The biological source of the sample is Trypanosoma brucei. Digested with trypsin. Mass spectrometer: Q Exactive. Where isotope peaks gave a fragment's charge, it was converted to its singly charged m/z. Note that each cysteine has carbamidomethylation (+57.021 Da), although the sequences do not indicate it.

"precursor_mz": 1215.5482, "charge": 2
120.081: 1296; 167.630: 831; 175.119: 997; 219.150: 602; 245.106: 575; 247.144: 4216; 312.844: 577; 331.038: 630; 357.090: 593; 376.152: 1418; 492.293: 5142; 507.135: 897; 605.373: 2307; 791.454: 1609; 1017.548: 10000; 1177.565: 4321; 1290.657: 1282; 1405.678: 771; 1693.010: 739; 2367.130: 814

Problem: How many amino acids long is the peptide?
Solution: It contains 19 residues.

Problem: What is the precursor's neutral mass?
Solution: 2429.082 Da, i.e. (m/z − 1.00728) × 2.

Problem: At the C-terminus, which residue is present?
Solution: Arginine, R.

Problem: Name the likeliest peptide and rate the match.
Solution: VFIM(ox)DNCEDLCPEWLGFLR
Estimated probability: 0.99

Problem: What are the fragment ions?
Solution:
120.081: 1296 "immonium F"; 167.630: 831 "n/a"; 175.119: 997 "y1"; 219.150: 602 "a2"; 245.106: 575 "n/a"; 247.144: 4216 "b2"; 312.844: 577 "n/a"; 331.038: 630 "n/a"; 357.090: 593 "n/a"; 376.152: 1418 "int(IM(ox)D)"; 492.293: 5142 "y4"; 507.135: 897 "n/a"; 605.373: 2307 "y5"; 791.454: 1609 "y6"; 1017.548: 10000 "y8"; 1177.565: 4321 "y9"; 1290.657: 1282 "y10"; 1405.678: 771 "y11"; 1693.010: 739 "n/a"; 2367.130: 814 "n/a"

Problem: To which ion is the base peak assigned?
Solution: At m/z 1017.548 the ion is y8, which denotes the last 8 residues (PEWLGFLR), charge 1+.

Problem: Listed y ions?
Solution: y1, y4, y5, y6, y8, y9, y10 and y11.